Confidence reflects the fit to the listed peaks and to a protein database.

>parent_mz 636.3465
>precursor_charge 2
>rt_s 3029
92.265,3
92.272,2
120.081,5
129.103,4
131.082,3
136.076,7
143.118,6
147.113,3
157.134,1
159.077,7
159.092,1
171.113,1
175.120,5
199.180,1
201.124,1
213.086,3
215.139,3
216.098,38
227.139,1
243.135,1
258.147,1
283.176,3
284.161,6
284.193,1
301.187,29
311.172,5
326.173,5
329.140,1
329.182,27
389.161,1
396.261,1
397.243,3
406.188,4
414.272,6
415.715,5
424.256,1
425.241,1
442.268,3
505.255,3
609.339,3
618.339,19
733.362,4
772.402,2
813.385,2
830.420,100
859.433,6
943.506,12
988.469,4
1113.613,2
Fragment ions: y1 +R 175.120, y3 +AC(cam) 406.188, y4 +V 505.255, y5 +L 618.339, y6 +D 733.362, y7 +P 830.420, y7++ 415.715, y8 +I 943.506, y10 +GL 1113.613, b2 +SA 159.077, b3 +G 216.098, b4 +L 329.182, b5 +I 442.268, y3-NH3 389.161, y7-NH3 813.385, b4-H2O 311.172, b5-H2O 424.256, a2 131.082, a4 301.187, a5 414.272, int. GL-CO 143.118, int. GL 171.113, int. PD 213.086, int. IPD 326.173, int. PDLV 425.241
First choice: SAGLIPDLVAC(cam)R
Confidence in the match: 99%
Other contenders: -
Modified residues: carbamidomethylation on C11 | Cleavages seen: 9 of 11 | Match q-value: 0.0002 | From protein: CTP synthase (BJF96_g10415, A0A2J8DRB2) | Protein positions: 204-215 | Measured neutral mass: 1270.678 Da | Residues whose order the peaks leave open: S1-A2, A10-C11

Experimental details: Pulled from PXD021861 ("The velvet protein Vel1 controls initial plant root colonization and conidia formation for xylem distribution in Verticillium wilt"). In terms of species, the sample is from Verticillium dahliae JR2. Conditions of this sample: strain: JR2; material: vegetative mycelium; medium: potato dextrose medium; time: 72 h growth; extract: GFP-Trap affinity pull-down eluate. Digestion: trypsin. Acquisition: HCD on Q Exactive HF.